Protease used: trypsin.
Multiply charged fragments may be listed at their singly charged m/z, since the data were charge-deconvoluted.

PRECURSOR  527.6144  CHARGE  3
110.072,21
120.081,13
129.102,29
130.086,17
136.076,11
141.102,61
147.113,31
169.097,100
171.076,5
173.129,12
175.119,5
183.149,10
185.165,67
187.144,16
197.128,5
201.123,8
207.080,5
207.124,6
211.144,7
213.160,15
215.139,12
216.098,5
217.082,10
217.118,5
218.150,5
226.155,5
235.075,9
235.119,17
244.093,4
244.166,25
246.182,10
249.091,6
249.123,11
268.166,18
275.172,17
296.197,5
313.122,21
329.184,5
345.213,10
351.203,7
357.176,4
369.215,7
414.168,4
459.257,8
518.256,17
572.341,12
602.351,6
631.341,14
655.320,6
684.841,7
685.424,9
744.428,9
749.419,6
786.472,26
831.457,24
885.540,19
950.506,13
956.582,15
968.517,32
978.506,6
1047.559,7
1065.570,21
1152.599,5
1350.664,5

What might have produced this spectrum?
{"VLTDSPHSLLGGEGAK": "very strong"}

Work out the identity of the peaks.
110.072 = Imm-H, 129.102 = y1-H2O, 130.086 = y1-NH3, 147.113 = y1, 185.165 = a2, 201.123 = y2-NH3, 213.160 = b2, 218.150 = y2, 244.093 = int GGE, 275.172 = y3, 296.197 = b3-H2O, 357.176 = int LGGE, 518.256 = y6, 631.341 = y7, 684.841 = y14++, 744.428 = y8, 831.457 = y9, 968.517 = y10, 1047.559 = y11-H2O, 1065.570 = y11, 1152.599 = y12, 1350.664 = y14-H2O